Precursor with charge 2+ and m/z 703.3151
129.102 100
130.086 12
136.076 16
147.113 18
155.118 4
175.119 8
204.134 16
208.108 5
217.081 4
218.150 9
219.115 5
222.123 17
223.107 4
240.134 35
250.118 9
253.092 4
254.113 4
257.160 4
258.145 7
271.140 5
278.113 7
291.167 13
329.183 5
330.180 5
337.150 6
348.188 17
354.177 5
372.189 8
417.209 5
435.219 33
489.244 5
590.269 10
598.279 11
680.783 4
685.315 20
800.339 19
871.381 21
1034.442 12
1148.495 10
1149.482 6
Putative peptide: EKNYADSYSGSGK
ID confidence: 99%
Elemental formula: C59H88N16O24; Precursor mass error: -0.1 ppm; Cleavages seen: 11 of 12; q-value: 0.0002; Protein match: AAA-ATPase-like domain-containing protein (TDE_2519, Q73JW8); Position in protein: 499-511; Order not fixed by the main ion series: E1-K2
Ions assigned: {"y1-H2O": 129.102, "y1-NH3": 130.086, "Imm-Y": 136.076, "y1": 147.113, "y2": 204.134, "b2-H2O": 240.134, "int(NY-CO)": 250.118, "b2": 258.145, "int(NY)": 278.113, "y3": 291.167, "y4-H2O": 330.180, "y4": 348.188, "b3-H2O": 354.177, "b3": 372.189, "y5-H2O": 417.209, "y5": 435.219, "y6": 598.279, "y7": 685.315, "y8": 800.339, "y9": 871.381, "y10": 1034.442, "y11": 1148.495}

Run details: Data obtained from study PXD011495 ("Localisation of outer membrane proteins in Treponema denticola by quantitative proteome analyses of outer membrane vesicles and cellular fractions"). The specimen is from Treponema denticola ATCC 35405. Sample details: strain: ATCC 35405. Digested with trypsin. Data were collected on Q Exactive.